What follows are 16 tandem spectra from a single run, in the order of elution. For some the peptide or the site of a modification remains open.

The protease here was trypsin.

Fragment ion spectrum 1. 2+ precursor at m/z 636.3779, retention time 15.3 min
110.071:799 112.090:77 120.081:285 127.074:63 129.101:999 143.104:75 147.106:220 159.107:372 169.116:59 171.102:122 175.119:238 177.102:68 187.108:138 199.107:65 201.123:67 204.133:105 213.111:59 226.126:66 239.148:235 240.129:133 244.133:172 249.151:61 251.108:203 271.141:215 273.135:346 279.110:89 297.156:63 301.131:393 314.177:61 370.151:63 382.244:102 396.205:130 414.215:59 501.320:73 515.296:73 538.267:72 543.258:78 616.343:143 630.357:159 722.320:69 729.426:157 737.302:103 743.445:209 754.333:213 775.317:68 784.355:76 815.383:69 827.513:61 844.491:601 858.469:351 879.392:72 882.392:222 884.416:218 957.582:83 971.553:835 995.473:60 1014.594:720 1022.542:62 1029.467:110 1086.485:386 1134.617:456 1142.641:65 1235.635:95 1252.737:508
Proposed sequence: QKGITLEVVQR selected as M+1 (almost certain, 99%)
Intensity explained: 19%
Fragment annotation:
y1 175.119
b2-H2O 239.148
b3-NH3 297.156
b3 314.177
y4 501.320
y5 630.357
y6 743.445
y7 844.491
y8 957.582
y9 1014.594

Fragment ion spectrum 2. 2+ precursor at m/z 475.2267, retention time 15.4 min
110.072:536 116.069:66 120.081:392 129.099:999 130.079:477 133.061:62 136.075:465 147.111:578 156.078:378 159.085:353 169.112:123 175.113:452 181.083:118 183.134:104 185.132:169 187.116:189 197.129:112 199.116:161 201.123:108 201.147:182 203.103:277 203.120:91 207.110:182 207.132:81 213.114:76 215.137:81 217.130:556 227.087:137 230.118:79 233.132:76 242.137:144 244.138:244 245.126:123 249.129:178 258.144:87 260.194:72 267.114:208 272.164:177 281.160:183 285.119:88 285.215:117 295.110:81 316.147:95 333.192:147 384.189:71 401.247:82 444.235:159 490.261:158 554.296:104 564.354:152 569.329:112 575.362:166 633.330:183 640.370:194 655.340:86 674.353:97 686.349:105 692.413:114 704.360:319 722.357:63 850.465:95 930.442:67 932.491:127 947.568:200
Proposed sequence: M[+15.9949]FTGIVEH (more likely than not, 75%)
Fragment annotation:
imm(H) 110.072
imm(F) 120.081
y1 156.078
a2 267.114
y2 285.119
b2 295.110
y3 384.189
y5 554.296
y6 655.340

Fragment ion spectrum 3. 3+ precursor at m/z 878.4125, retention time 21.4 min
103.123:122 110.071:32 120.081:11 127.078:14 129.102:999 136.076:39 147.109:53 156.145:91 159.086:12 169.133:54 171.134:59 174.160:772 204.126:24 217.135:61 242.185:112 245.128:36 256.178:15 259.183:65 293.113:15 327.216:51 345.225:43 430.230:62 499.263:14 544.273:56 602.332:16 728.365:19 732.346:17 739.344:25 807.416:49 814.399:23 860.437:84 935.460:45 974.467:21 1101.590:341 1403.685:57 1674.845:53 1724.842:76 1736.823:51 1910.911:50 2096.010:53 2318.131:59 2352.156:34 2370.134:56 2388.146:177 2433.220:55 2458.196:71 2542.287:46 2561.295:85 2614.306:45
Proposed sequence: LMYEGQWPSHPTAAGAPVGHDPEGK selected as M+1 (highly likely, 90%)
Intensity explained: 41%
Fragment annotation:
imm(H) 110.071
y1-H2O 129.102
imm(Y) 136.076
a2 217.135
b2 245.128
y4 430.230
y7 739.344
y17 2+ 814.399
y9 935.460
y15 1403.685
y18 1724.842
y19 1910.911
y21 2096.010
y23-H2O 2370.134
y23 2388.146

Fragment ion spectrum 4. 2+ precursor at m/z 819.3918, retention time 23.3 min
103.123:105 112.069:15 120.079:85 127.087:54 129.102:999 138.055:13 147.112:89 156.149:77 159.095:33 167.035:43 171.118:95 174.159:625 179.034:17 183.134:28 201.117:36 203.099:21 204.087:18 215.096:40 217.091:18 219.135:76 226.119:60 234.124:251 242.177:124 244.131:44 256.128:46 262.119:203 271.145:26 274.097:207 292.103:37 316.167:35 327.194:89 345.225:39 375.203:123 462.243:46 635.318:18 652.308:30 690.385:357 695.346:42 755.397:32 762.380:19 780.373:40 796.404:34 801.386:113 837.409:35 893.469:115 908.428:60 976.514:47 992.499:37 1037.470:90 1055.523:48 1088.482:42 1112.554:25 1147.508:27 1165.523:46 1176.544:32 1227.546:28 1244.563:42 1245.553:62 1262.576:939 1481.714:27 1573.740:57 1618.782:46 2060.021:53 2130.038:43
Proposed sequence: NFIPQEQQNTFDR selected as M+1 (almost certain, 99%)
Intensity explained: 31%
Fragment annotation:
imm(F) 120.079
a2 234.124
b2 262.119
b3 375.203
y5 652.308
y6 780.373
y7 908.428
y8 1037.470
y9-H2O 1147.508
y9 1165.523
y10-H2O 1244.563
y10-NH3 1245.553
y10 1262.576

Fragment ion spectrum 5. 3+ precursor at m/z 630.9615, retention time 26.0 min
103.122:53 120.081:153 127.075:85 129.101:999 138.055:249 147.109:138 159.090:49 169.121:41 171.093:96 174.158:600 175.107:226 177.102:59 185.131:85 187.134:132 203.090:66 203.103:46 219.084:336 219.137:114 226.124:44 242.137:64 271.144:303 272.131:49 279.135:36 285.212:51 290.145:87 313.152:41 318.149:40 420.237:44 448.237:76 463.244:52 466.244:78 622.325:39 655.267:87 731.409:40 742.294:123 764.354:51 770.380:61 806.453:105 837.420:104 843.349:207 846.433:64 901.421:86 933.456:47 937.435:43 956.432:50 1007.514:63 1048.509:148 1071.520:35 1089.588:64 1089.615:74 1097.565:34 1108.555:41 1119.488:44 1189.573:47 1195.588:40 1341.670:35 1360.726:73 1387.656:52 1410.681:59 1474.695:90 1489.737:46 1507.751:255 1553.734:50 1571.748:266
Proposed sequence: TNANQAGIYITSYSDDR selected as M+2 (highly likely, 90%)
Intensity explained: 11%
Fragment annotation:
y3 2+ 203.090
y2-H2O 272.131
y2 290.145
y5 655.267
y6 742.294
b8 770.380
y7 843.349
y8 956.432
y9 1119.488

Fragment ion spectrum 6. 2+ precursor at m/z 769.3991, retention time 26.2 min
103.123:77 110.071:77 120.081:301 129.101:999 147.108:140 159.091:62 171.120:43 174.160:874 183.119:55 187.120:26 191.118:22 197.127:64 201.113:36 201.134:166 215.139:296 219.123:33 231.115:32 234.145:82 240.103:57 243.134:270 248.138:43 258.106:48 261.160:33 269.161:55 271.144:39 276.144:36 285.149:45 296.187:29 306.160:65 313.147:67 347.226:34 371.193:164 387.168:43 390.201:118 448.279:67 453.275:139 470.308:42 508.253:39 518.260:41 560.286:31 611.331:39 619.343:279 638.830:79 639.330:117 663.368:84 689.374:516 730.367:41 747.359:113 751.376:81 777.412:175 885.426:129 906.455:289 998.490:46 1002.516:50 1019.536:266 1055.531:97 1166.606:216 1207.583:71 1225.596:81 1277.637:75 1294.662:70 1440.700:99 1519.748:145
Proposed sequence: IEQFLENSQTLSK selected as M+1 (almost certain, 99%)
Intensity explained: 47%
Fragment annotation:
imm(F) 120.081
y1-H2O 129.101
a2 215.139
y2 234.145
b2 243.134
y3 347.226
b3 371.193
internal FLE 390.201
y4 448.279
b4 518.260
y11-H2O 2+ 638.830
y11-H2O 2+ M+1 639.330
y6 663.368
y7 777.412
y8 906.455
y9-NH3 1002.516
y9 1019.536
y10 1166.606
y11-NH3 1277.637
y11 1294.662

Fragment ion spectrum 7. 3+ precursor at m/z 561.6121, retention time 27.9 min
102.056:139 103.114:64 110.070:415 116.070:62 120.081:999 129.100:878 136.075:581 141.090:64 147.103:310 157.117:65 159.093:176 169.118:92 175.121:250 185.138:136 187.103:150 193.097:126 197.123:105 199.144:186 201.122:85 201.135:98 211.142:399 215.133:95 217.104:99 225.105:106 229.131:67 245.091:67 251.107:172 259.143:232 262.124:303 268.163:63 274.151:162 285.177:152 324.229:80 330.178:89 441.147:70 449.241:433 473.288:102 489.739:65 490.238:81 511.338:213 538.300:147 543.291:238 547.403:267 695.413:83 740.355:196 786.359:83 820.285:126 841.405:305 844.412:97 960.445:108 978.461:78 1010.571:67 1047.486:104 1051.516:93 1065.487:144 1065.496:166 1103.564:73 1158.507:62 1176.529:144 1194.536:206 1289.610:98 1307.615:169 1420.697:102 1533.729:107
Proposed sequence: FNIIESHTSDLSYR selected as M+1 (almost certain, 99%)
Intensity explained: 42%
Fragment annotation:
imm(E) 102.056
imm(H) 110.070
imm(F) 120.081
imm(Y) 136.075
y1 175.121
b2-NH3 245.091
b2 262.124
y8 2+ 489.739
y8 2+ M+1 490.238
y4 538.300
y6 740.355
b7 841.405
y8-H2O 960.445
y8 978.461
y9-H2O 1047.486
y9 1065.496
y10-H2O 1176.529
y10 1194.536
y11-H2O 1289.610
y11 1307.615
y12 1420.697

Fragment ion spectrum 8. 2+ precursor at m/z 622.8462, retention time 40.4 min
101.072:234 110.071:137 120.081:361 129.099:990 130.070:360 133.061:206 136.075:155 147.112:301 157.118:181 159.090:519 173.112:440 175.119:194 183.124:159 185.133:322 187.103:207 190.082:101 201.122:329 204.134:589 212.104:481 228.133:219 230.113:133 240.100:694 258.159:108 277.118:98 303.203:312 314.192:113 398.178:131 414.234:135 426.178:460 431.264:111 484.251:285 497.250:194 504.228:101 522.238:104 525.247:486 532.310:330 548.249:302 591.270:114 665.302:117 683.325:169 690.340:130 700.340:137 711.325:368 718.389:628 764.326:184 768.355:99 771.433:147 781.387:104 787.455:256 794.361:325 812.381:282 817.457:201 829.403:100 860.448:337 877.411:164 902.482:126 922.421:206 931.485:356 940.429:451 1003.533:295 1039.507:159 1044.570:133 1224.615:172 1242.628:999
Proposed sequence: SLLAGLVNSENK (highly likely, 90%)
Intensity explained: 10%
Fragment annotation:
y1 147.112
b2 201.122
y5 591.270
y6 690.340
y8 860.448
y9 931.485
y10 1044.570

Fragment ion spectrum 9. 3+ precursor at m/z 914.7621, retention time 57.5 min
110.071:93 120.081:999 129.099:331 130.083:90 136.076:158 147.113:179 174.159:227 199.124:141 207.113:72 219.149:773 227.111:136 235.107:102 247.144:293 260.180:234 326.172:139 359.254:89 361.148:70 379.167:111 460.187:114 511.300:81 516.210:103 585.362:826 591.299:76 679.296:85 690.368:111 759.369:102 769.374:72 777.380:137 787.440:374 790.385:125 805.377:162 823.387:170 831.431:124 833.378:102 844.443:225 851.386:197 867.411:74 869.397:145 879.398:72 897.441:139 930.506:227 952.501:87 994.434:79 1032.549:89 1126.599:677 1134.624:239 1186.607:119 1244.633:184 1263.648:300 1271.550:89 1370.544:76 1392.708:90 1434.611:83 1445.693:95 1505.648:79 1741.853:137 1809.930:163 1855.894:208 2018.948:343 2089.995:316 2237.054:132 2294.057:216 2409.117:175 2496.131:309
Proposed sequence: VFSN[+0.9840]GFAYNYWEHPELSDPEVLK (highly likely, 90%)
Intensity explained: 54%
Fragment annotation:
imm(H) 110.071
imm(F) 120.081
imm(Y) 136.076
y1 147.113
internal FS-CO 207.113
a2 219.149
internal FS 235.107
b2 247.144
internal PEV 326.172
y5 585.362
b8-H2O 869.397
y10 1126.599
y11 1263.648
y12 1392.708
y14 1741.853
y15 1855.894
y16 2018.948
y17 2089.995
y18 2237.054
y19 2294.057
y20 2409.117
y21 2496.131

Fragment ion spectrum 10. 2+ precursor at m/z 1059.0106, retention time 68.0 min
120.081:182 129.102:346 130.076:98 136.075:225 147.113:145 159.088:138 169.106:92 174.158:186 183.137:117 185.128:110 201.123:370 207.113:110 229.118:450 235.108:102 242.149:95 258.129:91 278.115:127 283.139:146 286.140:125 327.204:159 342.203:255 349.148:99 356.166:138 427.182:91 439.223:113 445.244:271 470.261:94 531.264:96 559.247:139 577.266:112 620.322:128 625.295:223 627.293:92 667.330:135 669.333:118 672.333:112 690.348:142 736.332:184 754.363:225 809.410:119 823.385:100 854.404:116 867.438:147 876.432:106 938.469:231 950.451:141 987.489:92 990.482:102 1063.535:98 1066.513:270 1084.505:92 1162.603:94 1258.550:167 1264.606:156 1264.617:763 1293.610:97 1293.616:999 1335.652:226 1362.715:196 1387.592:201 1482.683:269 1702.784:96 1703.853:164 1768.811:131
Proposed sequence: DILAGYGMPEEAIEWYEK selected as M+3 (highly likely, 90%)
Intensity explained: 30%
Fragment annotation:
y1-H2O 129.102
imm(Y) 136.075
y1 147.113
a2 201.123
b2 229.118
internal LAG 242.149
internal GYG 278.115
b3 342.203
internal PEEA 427.182
y3 439.223
b5 470.261
y4 625.295
b7-H2O 672.333
b7 690.348
y5-H2O 736.332
y6 867.438
y7 938.469
y10 1293.610

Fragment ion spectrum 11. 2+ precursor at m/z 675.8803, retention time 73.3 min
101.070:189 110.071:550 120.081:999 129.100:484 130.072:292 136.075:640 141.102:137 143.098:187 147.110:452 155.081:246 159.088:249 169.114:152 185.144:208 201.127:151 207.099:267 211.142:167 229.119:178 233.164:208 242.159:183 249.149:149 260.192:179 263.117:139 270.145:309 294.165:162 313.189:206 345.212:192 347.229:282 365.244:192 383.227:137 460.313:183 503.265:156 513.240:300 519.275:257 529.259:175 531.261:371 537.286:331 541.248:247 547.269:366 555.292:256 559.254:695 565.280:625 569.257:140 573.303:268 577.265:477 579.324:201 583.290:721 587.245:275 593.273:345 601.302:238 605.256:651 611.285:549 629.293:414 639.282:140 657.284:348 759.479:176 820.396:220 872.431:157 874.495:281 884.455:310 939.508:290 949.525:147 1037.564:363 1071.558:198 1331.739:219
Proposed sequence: QAIYDWLISLK selected as M+1 (highly likely, 85%)
Intensity explained: 14%
Fragment annotation:
a1 101.070
imm(Y) 136.075
y2 260.192
b3 313.189
y3 347.229
y4 460.313
y6 759.479
b7-H2O 872.431
y7 874.495
y8 1037.564

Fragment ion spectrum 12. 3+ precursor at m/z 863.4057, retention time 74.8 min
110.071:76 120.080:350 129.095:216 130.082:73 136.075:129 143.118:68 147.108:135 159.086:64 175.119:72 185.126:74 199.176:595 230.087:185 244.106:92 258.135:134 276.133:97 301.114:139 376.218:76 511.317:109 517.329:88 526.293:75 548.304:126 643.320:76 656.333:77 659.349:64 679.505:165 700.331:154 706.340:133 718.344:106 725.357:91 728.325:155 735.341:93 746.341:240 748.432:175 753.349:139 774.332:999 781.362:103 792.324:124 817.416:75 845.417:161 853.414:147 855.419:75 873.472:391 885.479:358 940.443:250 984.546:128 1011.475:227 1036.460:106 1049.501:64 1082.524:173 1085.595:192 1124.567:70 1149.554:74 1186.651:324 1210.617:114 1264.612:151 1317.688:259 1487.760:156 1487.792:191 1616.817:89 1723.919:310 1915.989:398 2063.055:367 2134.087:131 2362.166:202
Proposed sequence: VTEDLEYADLLNEAASFDDSTLR selected as M+1 (highly likely, 85%)
Intensity explained: 15%
Fragment annotation:
imm(F) 120.080
imm(Y) 136.075
y1 175.119
y6 706.340
y7 853.414
y8 940.443
y9 1011.475
b9 1036.460
y10 1082.524
b10 1149.554

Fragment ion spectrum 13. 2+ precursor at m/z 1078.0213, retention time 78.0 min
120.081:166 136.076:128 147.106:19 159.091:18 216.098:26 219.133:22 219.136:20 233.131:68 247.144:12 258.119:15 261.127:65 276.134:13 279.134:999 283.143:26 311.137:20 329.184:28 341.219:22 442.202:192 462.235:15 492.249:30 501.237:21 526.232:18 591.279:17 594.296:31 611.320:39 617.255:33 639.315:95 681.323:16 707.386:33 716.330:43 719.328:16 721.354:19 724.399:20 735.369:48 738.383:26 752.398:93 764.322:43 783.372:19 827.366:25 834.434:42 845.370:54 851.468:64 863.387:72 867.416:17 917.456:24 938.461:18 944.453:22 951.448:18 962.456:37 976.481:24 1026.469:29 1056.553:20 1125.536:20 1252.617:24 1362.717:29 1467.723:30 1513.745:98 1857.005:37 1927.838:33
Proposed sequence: FYTNLIVGSQESGAFVYPY (almost certain, 99%)
Intensity explained: 65%
Fragment annotation:
imm(F) 120.081
imm(Y) 136.076
internal TN 216.098
internal FV 247.144
internal GAF 276.134
y2 279.134
a2 283.143
b2 311.137
internal TNL 329.184
internal NLI 341.219
y3 442.202
internal YTNL 492.249
b4 526.232
a5 611.320
b5 639.315
a6 724.399
b6-NH3 735.369
b6 752.398
b7-NH3 834.434
b7 851.468
b11 1252.617
b14 1467.723

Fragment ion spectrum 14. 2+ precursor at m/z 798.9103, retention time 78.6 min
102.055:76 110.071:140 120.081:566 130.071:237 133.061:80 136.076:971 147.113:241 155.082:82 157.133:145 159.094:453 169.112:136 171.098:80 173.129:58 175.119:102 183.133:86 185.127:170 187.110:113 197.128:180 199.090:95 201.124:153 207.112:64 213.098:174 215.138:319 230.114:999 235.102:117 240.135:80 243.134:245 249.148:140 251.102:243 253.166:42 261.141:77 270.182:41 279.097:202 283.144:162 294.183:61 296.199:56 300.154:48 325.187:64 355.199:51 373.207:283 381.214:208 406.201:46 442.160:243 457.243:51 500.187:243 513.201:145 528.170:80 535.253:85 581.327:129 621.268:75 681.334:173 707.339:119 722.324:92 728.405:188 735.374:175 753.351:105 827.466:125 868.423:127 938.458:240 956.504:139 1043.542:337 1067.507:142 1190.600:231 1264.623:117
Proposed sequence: ELYFSEVFSISFK selected as M+1 (highly likely, 90%)
Intensity explained: 36%
Fragment annotation:
a1 102.055
imm(F) 120.081
imm(Y) 136.076
y1 147.113
a2 215.138
b2 243.134
y2 294.183
y3 381.214
b3 406.201
b4-H2O 535.253
y5 581.327
y6 728.405
y7 827.466
b7 868.423
y8 956.504
y9 1043.542
y10 1190.600

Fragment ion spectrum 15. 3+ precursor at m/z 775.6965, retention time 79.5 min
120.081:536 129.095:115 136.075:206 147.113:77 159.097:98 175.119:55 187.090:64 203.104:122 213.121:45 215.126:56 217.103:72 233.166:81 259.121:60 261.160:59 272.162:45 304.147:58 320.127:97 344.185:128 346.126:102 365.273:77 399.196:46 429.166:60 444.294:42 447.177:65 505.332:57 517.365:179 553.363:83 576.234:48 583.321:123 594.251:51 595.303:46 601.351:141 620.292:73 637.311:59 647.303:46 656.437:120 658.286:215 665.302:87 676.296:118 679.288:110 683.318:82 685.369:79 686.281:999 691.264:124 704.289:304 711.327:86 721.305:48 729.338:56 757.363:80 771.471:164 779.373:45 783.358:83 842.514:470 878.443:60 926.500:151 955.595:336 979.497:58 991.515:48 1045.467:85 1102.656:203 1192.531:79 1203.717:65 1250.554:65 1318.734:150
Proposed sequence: SLAPIWEATYFDFYEESQK selected as M+1 (more likely than not, 70%)
Fragment annotation:
imm(F) 120.081
imm(Y) 136.075
y1 147.113
b3 272.162
y5 620.292
y6 783.358
y8 1045.467
y9 1192.531

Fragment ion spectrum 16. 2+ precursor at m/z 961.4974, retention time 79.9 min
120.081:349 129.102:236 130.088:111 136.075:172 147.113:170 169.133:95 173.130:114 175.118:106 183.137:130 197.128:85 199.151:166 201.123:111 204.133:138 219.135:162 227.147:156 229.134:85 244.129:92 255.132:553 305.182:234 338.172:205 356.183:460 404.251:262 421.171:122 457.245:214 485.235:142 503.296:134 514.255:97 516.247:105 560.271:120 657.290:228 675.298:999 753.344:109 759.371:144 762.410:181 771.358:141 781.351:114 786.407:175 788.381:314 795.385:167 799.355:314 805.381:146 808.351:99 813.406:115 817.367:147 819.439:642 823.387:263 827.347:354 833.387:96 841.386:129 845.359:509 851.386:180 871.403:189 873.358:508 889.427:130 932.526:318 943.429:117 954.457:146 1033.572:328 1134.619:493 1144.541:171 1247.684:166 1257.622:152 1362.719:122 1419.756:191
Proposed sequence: [+26.0157]-IDTFGDLTTIGGAMVVTGK (highly likely, 85%)
Intensity explained: 54%
Fragment annotation:
imm(F) 120.081
y1-H2O 129.102
y1-NH3 130.088
y1 147.113
internal VT-CO 173.130
internal VT 201.123
y2 204.133
b2 255.132
y3 305.182
b3-H2O 338.172
b3 356.183
y4 404.251
internal DTFG 421.171
b4-H2O 485.235
b5 560.271
b6-H2O 657.290
b6 675.298
y8 762.410
b7 788.381
y9 819.439
b8 889.427
y10 932.526
y11 1033.572
y12 1134.619
y13 1247.684
y14 1362.719
y15 1419.756